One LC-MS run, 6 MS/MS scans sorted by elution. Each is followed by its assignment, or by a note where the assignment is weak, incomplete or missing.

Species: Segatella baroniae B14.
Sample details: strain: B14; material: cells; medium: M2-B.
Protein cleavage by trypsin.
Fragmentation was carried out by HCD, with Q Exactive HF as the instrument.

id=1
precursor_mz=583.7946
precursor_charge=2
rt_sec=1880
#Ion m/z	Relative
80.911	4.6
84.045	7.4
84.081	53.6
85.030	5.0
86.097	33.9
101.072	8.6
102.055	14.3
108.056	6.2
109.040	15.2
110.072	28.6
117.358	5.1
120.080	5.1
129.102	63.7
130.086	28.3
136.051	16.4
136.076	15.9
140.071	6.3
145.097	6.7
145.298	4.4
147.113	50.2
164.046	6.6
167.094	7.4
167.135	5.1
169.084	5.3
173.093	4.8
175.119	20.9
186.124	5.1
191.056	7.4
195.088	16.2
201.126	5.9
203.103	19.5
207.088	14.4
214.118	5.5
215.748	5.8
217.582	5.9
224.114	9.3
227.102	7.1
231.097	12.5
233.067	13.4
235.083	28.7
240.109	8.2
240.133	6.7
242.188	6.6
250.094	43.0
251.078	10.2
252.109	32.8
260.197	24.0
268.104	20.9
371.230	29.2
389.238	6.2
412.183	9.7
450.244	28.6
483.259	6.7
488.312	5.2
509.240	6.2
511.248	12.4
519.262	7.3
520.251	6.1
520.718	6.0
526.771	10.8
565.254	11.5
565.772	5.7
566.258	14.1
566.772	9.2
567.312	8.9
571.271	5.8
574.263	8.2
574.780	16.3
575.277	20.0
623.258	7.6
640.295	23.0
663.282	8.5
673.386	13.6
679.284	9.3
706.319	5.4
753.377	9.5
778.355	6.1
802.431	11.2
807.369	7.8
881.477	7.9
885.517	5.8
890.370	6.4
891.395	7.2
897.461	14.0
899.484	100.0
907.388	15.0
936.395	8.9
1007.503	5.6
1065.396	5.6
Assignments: 147.11 is y1 +K; 260.20 is y2 +I; 389.24 is y3 +E; 488.31 is y4 +V; 673.39 is y6 +AN; 802.43 is y7 +E; 899.48 is y8 +P; 450.24 is y8²⁺; 526.77 is y9²⁺ +H(+15.99); 268.10 is b2 +NH(+15.99); 679.28 is b6; 778.36 is b7 +V; 907.39 is b8 +E; 129.10 is y1-H2O; 130.09 is y1-NH3; 242.19 is y2-H2O; 371.23 is y3-H2O; 881.48 is y8-H2O; 250.09 is b2-H2O; 251.08 is b2-NH3; 890.37 is b8-NH3; 240.11 is a2; 574.78 is precursor-H2O²⁺; 575.28 is precursor-NH3²⁺; 186.12 is int. NV-CO; 214.12 is int. NV; 227.10 is int. PE; 412.18 is int. PEAN; 511.25 is int. PEANV; 640.30 is int. PEANVE; 84.05 is imm(E-H2O); 84.08 is imm(K-NH3); 86.10 is imm(L/I); 102.06 is imm(E); 110.07 is imm(H)
Top candidate: NH(+15.99)PEANVEIK (confidence 0.75)
Neutral mass: 1165.575 Da

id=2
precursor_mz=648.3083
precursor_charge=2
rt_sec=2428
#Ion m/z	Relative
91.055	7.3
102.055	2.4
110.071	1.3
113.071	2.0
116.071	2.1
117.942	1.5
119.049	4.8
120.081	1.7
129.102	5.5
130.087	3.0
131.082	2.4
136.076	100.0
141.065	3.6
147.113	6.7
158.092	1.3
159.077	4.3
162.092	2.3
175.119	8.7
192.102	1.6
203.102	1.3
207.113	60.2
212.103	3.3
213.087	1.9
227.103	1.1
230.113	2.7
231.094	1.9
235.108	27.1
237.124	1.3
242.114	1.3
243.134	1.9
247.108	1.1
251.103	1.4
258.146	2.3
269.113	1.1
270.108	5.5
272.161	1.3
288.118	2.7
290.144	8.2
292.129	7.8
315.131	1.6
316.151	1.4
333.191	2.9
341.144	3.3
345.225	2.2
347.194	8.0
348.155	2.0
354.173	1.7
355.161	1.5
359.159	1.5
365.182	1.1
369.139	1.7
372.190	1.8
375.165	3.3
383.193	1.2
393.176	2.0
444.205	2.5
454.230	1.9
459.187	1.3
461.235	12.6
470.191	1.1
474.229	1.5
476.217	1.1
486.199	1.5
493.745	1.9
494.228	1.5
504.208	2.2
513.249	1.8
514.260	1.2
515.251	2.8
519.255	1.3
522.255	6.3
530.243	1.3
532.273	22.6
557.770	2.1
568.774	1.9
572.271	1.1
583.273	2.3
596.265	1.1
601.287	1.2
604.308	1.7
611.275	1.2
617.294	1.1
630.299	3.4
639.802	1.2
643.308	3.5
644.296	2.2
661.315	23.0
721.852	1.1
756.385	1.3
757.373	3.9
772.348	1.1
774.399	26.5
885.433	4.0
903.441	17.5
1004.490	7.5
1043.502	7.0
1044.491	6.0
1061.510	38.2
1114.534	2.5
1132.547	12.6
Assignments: 147.11 is y1 +K; 347.19 is y3 +GE(+14.02); 461.24 is y4 +N; 532.27 is y5 +A; 661.32 is y6 +E; 774.40 is y7 +L; 903.44 is y8 +E; 1004.49 is y9 +T; 1061.51 is y10 +G; 1132.55 is y11 +A; 235.11 is b2 +YA; 292.13 is b3 +G; 393.18 is b4 +T; 129.10 is y1-H2O; 130.09 is y1-NH3; 272.16 is y2-H2O; 444.21 is y4-NH3; 514.26 is y5-H2O; 515.25 is y5-NH3; 643.31 is y6-H2O; 756.39 is y7-H2O; 757.37 is y7-NH3; 885.43 is y8-H2O; 493.75 is y9-H2O²⁺; 1043.50 is y10-H2O; 1044.49 is y10-NH3; 522.26 is y10-H2O²⁺; 1114.53 is y11-H2O; 557.77 is y11-H2O²⁺; 375.17 is b4-H2O; 504.21 is b5-H2O; 617.29 is b6-H2O; 207.11 is a2; 365.18 is a4; 639.80 is precursor-NH3²⁺; 131.08 is int. GT-CO; 141.07 is int. GT-H2O; 159.08 is int. GT; 212.10 is int. AGT-H2O; 230.11 is int. AGT; 243.13 is int. EL; 270.11 is int. GTE-H2O; 288.12 is int. GTE; 315.13 is int. EAN; 359.16 is int. AGTE; 102.06 is imm(E); 136.08 is imm(Y)
Top candidate: YAGTELEANGE(+14.02)K (confidence 0.90)
Explained intensity: 81%
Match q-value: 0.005
Neutral mass: 1294.602 Da
Residues the ladder does not order: G10-E11

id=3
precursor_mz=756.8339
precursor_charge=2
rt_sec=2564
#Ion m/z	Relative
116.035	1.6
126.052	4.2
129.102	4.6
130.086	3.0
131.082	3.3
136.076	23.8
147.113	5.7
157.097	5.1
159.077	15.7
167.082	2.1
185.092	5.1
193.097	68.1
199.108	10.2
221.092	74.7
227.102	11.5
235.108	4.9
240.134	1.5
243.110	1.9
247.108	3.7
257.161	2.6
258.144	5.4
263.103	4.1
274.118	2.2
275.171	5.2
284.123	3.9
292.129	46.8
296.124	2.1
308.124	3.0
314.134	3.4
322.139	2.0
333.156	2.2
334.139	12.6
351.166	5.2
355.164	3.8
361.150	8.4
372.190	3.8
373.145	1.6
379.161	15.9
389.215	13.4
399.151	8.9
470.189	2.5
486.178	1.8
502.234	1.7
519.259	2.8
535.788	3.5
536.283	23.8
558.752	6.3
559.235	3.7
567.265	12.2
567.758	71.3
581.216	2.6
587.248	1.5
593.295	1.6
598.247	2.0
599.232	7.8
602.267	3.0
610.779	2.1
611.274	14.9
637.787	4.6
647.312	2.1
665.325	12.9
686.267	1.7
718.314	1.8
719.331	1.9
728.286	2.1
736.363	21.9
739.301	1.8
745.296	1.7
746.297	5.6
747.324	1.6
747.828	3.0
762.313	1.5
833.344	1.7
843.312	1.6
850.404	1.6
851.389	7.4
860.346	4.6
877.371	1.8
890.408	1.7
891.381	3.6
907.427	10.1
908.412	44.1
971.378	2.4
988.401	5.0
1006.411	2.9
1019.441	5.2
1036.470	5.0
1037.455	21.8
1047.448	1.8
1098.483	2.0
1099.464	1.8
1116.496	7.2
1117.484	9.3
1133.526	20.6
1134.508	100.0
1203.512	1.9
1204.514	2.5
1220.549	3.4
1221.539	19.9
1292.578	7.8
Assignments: 147.11 is y1 +K; 275.17 is y2 +Q; 389.22 is y3 +N; 536.28 is y4 +F; 665.33 is y5 +E; 736.36 is y6 +A; 851.39 is y7 +N(+0.98); 908.41 is y8 +G; 1037.46 is y9 +E; 1134.51 is y10 +P; 567.76 is y10²⁺; 1221.54 is y11 +S; 611.27 is y11²⁺; 1292.58 is y12 +A; 221.09 is b2 +GY; 292.13 is b3 +A; 379.16 is b4 +S; 129.10 is y1-H2O; 130.09 is y1-NH3; 257.16 is y2-H2O; 258.14 is y2-NH3; 372.19 is y3-NH3; 519.26 is y4-NH3; 647.31 is y5-H2O; 719.33 is y6-NH3; 890.41 is y8-H2O; 891.38 is y8-NH3; 1019.44 is y9-H2O; 1116.50 is y10-H2O; 1117.48 is y10-NH3; 558.75 is y10-H2O²⁺; 1204.51 is y11-NH3; 602.27 is y11-H2O²⁺; 637.79 is y12-H2O²⁺; 274.12 is b3-H2O; 361.15 is b4-H2O; 587.25 is b6-H2O; 193.10 is a2; 351.17 is a4; 747.83 is precursor-H2O²⁺; 131.08 is int. AS-CO; 157.10 is int. SP-CO; 159.08 is int. AS; 167.08 is int. SP-H2O; 185.09 is int. SP; 199.11 is int. PE-CO; 227.10 is int. PE; 235.11 is int. YA; 243.11 is int. NQ; 284.12 is int. PEG; 296.12 is int. SPE-H2O; 314.13 is int. SPE; 322.14 is int. YAS; 399.15 is int. PEGN(+0.98); 470.19 is int. PEGN(+0.98)A; 599.23 is int. PEGN(+0.98)AE; 136.08 is imm(Y)
Top candidate: GYASPEGN(+0.98)AEFNQK (confidence 0.98)
Explained intensity: 83%
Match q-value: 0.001
Neutral mass: 1511.653 Da
Residues the ladder does not order: G1-Y2

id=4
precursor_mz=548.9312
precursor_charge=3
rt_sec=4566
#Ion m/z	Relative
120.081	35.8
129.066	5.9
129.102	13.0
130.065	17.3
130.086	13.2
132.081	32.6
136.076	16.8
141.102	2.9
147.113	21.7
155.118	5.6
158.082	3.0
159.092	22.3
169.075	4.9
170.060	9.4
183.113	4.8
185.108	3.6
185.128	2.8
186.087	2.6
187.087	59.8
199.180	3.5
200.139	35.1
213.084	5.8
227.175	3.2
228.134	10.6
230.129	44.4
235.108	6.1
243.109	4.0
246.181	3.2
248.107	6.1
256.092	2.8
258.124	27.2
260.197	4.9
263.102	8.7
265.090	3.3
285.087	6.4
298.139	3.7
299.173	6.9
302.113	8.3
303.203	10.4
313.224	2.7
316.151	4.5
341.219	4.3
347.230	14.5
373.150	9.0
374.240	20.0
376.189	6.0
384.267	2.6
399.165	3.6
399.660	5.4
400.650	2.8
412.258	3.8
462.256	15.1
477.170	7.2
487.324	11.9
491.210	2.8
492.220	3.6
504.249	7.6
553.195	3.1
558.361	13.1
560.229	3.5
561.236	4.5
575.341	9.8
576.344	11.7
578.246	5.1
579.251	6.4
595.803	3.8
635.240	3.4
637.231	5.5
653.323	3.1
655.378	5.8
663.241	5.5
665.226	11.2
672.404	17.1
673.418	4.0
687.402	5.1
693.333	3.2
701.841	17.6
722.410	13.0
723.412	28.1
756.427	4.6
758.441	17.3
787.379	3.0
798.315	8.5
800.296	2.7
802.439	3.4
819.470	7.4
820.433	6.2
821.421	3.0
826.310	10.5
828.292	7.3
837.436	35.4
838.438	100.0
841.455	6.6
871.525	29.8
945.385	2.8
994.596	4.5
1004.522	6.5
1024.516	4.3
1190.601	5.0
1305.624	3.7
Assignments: nothing assigned
Top candidate: none found
Neutral mass: 1643.772 Da

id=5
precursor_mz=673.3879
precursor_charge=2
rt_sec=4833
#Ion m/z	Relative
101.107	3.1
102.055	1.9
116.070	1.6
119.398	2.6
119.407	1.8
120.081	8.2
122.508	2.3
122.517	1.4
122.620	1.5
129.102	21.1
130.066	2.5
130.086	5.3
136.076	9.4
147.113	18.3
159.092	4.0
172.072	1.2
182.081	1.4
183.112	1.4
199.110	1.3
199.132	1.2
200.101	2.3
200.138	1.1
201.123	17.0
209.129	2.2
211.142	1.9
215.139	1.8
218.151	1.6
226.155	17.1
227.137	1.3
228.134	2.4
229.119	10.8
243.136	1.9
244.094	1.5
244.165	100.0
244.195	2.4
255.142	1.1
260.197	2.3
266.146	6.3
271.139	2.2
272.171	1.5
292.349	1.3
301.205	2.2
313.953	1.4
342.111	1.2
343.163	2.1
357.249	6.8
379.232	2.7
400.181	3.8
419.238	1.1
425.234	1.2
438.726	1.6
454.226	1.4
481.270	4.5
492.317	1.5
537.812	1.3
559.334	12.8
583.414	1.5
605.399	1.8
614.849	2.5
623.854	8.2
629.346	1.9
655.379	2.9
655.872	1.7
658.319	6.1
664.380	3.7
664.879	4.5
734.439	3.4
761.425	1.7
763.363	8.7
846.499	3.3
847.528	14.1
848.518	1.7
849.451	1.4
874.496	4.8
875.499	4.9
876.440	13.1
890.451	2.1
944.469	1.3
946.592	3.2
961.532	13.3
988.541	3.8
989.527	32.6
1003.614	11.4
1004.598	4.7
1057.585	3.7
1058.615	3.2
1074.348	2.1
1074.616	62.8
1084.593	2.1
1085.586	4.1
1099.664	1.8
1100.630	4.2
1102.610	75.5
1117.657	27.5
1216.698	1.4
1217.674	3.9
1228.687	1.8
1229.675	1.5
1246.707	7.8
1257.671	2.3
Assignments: 147.11 is y1 +K; 244.17 is y2 +P; 357.25 is y3 +L; 583.41 is y5 +IL; 734.44 is y6 +E(+21.98); 847.53 is y7 +L; 946.59 is y8 +V; 1003.61 is y9 +G; 1117.66 is y10 +N; 559.33 is y10²⁺; 1246.71 is y11 +E; 623.85 is y11²⁺; 229.12 is b2 +VE; 343.16 is b3 +N; 400.18 is b4 +G; 763.36 is b7 +VLE(+21.98); 876.44 is b8 +I; 989.53 is b9 +L; 1102.61 is b10 +L; 129.10 is y1-H2O; 130.09 is y1-NH3; 226.16 is y2-H2O; 227.14 is y2-NH3; 1100.63 is y10-NH3; 1228.69 is y11-H2O; 1229.68 is y11-NH3; 614.85 is y11-H2O²⁺; 1084.59 is b10-H2O; 1085.59 is b10-NH3; 201.12 is a2; 961.53 is a9; 1074.62 is a10; 664.38 is precursor-H2O²⁺; 664.88 is precursor-NH3²⁺; 172.07 is int. NG; 211.14 is int. LP; 244.09 is int. EN; 271.14 is int. NGV; 101.11 is imm(K); 102.06 is imm(E)
Top candidate: VENGVLEILLPK with a sodium ion in place of a proton (+21.982 Da) (unlocalised) (confidence 0.90)
Neutral mass: 1344.761 Da

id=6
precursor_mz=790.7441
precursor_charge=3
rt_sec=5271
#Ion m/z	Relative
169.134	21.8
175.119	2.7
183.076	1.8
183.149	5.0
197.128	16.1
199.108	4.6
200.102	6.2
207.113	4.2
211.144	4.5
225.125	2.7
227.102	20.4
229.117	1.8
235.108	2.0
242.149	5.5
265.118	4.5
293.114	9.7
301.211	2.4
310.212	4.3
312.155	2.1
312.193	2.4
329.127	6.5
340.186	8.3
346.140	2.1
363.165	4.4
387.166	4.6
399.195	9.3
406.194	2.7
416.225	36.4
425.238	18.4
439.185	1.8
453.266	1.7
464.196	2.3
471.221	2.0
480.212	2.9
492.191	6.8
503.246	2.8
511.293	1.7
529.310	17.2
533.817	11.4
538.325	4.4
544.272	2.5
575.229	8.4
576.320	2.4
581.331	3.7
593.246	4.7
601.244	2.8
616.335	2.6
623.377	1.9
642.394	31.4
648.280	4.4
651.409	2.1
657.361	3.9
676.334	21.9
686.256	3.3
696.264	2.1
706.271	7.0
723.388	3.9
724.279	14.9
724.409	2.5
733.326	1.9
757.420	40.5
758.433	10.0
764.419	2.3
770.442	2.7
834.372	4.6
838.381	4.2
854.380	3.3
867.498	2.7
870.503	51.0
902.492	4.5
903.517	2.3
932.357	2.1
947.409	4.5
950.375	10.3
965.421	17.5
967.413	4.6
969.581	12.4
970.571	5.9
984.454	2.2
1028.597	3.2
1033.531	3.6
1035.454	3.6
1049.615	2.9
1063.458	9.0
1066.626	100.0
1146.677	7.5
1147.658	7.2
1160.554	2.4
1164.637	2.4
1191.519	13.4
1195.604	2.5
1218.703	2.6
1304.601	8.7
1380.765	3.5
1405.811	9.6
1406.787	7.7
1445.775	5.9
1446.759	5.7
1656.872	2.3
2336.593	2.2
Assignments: 175.12 is y1 +R; 416.23 is y4 +PGS; 529.31 is y5 +L; 642.39 is y6 +L; 757.42 is y7 +D; 870.50 is y8 +I; 969.58 is y9 +V; 1066.63 is y10 +P; 533.82 is y10²⁺; 1405.81 is y13 +PEI; 242.15 is b2 +LQ; 733.33 is b6; 834.37 is b7 +T; 965.42 is b8 +M; 1191.52 is b10 +PE; 1304.60 is b11 +I; 399.20 is y4-NH3; 200.10 is y4-NH3²⁺; 511.29 is y5-H2O; 225.13 is b2-NH3; 947.41 is b8-H2O; 169.13 is int. PV-CO; 183.15 is int. IP-CO; 197.13 is int. PV; 199.11 is int. PE-CO; 211.14 is int. IP; 227.10 is int. PE; 229.12 is int. ID; 265.12 is int. YT; 310.21 is int. IPV; 329.13 is int. PGC(+71.04); 340.19 is int. PEI; 425.24 is int. PVID; 492.19 is int. PGC(+71.04)Y; 538.33 is int. PVIDL; 651.41 is int. PVIDLL; 724.28 is int. PGC(+71.04)YTM
Top candidate: LQPGC(+71.04)YTMPEIPVIDLLPGSR (confidence 0.70)
Neutral mass: 2369.210 Da